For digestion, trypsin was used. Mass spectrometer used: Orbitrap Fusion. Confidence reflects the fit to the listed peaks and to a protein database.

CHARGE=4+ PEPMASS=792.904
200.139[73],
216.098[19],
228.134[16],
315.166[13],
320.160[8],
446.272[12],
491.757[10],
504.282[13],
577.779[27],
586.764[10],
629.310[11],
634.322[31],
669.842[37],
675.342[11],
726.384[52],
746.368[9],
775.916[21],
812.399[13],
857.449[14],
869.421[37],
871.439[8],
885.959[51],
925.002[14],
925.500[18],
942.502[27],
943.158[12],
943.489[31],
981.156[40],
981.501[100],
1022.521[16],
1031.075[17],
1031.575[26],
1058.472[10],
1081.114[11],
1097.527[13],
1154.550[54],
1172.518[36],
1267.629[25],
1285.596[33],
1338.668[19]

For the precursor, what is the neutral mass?
A neutral mass of 3167.587 Da follows from (m/z − 1.00728) × 4.

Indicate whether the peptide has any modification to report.
Yes. To report: deamidation on N8.

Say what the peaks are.
y4 = 446.272, y6 = 675.342, y7 = 812.399, y8 = 869.421, y9^2 = 491.757, y10 = 1097.527, y11 = 1154.550, y11^2 = 577.779, y12 = 1267.629, y12^2 = 634.322, y13 = 1338.668, y13^2 = 669.842, y14^2 = 726.384, y15^2 = 775.916, y16^2 = 857.449, y17^2 = 885.959, y18^2 = 942.502, y25^3 = 871.439, y28^3 = 981.156, b2 = 228.134, b11 = 1172.518, b11^2 = 586.764, b12 = 1285.596, a2 = 200.139, a3 = 315.166, internal GYV = 320.160

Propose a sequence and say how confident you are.
NIDTIDRN(deam)GDGIIGYVLAIGDIGHNDSIAR 0.85

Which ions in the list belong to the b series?
b2, b11 and b12.

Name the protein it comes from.
Substrate-binding domain-containing protein (WMQ36_30060, A0ABV1DFR0, Enterocloster hominis), residues 118 to 147.

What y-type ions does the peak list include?
y4, y6, y7, y8, y9, y10, y11, y12, y13, y14, y15, y16, y17, y18, y25 and y28.